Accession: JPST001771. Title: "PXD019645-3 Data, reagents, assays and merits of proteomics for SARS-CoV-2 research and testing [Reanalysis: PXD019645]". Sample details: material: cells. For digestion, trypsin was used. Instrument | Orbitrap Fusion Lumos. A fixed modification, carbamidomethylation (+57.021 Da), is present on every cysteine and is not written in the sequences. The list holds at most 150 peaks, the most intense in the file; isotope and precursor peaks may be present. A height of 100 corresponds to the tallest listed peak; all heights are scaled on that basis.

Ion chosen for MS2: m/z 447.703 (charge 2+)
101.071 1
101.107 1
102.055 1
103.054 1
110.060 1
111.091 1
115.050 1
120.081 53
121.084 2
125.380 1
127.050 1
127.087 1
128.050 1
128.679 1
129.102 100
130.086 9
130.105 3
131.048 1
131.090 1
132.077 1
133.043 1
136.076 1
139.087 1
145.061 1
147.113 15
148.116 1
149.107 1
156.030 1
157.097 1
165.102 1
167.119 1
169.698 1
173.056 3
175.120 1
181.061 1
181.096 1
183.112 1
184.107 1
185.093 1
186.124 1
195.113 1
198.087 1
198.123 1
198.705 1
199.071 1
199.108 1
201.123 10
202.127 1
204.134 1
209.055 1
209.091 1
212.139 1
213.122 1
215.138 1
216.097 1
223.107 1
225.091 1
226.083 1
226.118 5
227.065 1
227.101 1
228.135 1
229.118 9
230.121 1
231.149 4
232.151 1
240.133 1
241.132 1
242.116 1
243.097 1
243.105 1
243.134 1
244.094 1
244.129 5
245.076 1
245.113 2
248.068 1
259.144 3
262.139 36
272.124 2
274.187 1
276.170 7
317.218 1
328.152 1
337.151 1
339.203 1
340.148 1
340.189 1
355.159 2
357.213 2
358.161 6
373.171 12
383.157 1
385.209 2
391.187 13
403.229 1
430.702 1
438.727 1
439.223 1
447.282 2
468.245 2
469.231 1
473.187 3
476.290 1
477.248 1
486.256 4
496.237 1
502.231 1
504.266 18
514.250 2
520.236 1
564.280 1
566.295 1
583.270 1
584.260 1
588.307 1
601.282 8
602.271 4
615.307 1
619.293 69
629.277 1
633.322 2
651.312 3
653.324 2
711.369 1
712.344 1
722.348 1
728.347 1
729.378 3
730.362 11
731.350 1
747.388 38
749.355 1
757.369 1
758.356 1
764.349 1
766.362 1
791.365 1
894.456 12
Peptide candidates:
1) DGASSCLGK	0.90
Share of listed intensity explained: 26%
Bond coverage: 7 of 8
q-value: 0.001
Neutral mass: 893.391 Da
Order not shown by the fragments: D1-G2
Peak identities: 101.107 imm. K | 129.102 y1-18 | 130.086 y1-17 | 130.105 y1-18 iso1 | 131.090 y1-17 iso1 | 133.043 imm. C(cam) | 145.061 a2 | 147.113 y1 | 148.116 y1 iso1 | 173.056 b2 | 186.124 y2-18 | 204.134 y2 | 216.097 a3 | 226.083 b3-18 | 244.094 b3 | 317.218 y3 | 477.248 y4 | 564.280 y5 | 651.312 y6 | 722.348 y7